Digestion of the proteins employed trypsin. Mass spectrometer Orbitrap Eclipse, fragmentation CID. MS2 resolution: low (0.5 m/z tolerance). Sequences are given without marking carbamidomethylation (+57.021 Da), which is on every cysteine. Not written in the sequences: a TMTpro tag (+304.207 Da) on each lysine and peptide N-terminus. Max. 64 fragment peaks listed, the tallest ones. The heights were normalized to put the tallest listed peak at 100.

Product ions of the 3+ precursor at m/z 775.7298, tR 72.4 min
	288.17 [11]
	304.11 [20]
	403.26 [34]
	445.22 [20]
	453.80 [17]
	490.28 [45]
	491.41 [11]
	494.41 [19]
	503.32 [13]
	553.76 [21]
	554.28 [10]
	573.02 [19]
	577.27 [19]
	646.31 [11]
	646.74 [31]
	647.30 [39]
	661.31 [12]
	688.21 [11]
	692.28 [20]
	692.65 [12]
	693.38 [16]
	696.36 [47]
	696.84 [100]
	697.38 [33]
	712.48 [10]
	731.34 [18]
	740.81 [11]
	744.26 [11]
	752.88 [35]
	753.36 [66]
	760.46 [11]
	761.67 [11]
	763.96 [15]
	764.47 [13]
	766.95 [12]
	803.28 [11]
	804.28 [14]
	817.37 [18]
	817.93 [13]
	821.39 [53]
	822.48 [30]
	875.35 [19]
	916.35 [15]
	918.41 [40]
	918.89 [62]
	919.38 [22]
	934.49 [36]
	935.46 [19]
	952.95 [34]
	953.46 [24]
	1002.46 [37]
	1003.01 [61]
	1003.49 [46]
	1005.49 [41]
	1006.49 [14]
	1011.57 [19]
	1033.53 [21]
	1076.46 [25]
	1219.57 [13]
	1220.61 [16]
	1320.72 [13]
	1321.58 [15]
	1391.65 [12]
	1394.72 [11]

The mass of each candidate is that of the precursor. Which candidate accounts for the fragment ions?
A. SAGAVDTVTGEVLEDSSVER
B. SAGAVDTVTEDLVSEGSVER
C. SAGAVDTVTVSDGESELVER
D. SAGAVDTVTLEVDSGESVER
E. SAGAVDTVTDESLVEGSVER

The answer is A, SAGAVDTVTGEVLEDSSVER. Matches among the b and y ions: 15 for A, 9 for B, 10 for C, 10 for D and 10 for E.

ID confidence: secure
Identified fragments: 304.11: y2 +ER, 403.26: y3 +V, 490.28: y4 +S, 577.27: y5 +S, 692.28: y6 +D, 821.39: y7 +E, 934.49: y8 +L, 1033.53: y9 +V, 1219.57: y11 +GE, 1320.72: y12 +T, 661.31: y12++, 1005.49: b8, 647.30: b11++ +TGE, 1391.65: b12 +V, 696.84: b12++, 753.36: b13++ +L, 817.37: b14++ +E, 918.89: b16++ +DS, 1011.57: b18++ +SV, 952.95: b17-H2O++, 1002.46: b18-H2O++, 503.32: b8++ or b3-NH3, 491.41: y4 13C, 822.48: y7 13C, 935.46: y8 13C, 1006.49: b8 13C